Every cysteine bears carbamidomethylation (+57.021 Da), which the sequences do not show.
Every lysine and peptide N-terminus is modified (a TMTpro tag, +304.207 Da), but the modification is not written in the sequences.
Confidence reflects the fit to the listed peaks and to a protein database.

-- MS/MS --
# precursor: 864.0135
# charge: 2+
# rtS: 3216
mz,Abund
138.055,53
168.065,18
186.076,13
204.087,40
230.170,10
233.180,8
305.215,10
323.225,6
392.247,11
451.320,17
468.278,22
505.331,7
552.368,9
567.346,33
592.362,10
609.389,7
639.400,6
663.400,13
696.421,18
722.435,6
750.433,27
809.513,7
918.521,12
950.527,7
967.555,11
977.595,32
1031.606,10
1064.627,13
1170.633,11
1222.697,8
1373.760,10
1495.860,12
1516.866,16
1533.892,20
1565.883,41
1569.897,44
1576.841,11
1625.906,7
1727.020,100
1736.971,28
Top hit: SLSASPALGSTK (prob. 0.99)
Molecular formula: C63[13C]14H133N15[15N]4O24
Intensity explained: 43%
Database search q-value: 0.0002
Organism: Rattus norvegicus
Neutral mass: 1726.012 Da
Stretches of unproven order: P6-A7
Labelled peaks:
y1: 451.320
y2: 552.368
y3: 639.400
y4: 696.421
y5: 809.513
y7: 977.595
y8: 1064.627
y10: 1222.697
b1: 392.247
b2: 505.331
b3: 592.362
b4: 663.400
b5: 750.433
b7: 918.521
b8: 1031.606
a5: 722.435
precursor: 1727.020
whole tag: 305.215

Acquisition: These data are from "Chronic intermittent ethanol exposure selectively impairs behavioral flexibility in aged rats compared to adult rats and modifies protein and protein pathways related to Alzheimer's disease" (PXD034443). This sample is of Rattus norvegicus origin. Conditions of this sample: material: hippocampus; time: aged (70 weeks old at start); tmt mix: ethanol gavage and water gavage rats; fraction: 11. Enzyme: trypsin. The measurements were made on Q Exactive HF.